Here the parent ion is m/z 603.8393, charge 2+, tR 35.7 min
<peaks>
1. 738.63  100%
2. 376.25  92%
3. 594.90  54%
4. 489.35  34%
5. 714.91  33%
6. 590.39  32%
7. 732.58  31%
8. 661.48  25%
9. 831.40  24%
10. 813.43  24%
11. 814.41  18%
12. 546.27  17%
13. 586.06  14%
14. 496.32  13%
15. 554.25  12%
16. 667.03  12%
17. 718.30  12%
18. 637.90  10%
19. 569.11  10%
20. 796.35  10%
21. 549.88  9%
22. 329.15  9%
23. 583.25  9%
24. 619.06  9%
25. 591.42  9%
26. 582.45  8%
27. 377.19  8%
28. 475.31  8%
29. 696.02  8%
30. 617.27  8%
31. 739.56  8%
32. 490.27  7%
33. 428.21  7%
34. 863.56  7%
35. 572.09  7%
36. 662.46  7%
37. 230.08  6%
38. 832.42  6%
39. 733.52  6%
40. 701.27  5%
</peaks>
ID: TNQMAATIK[+229.1629], almost certain
Molecular formula: C48[13C]4H92N13[15N]O16S
Calculated monoisotopic mass: 1205.6641 Da
Cleavages seen: 7 of 8
Taxon: Homo sapiens
Fragment annotation:
376.25,y1
377.19,y1+i
475.31,b4
489.35,y2
490.27,y2+i
496.32,y7^2
546.27,b5
590.39,y3
591.42,y3+i
594.90,p-18^2
617.27,b6
661.48,y4
662.46,y4+i
701.27,b7-17
718.30,b7
732.58,y5
733.52,y5+i
813.43,b8-18
831.40,b8
832.42,b8+i
863.56,y6

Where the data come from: The sample was taken from Homo sapiens. Recorded for this sample: strain: SH-SY5Y; material: cell lysate; extract: streptavidin enrichment of probe-labelled proteins. The enzyme used for digestion was trypsin. The peptide ions were fragmented by CID; the mass spectrometer was Orbitrap Fusion Lumos. Low-resolution MS/MS; allow 0.5 m/z on fragment masses.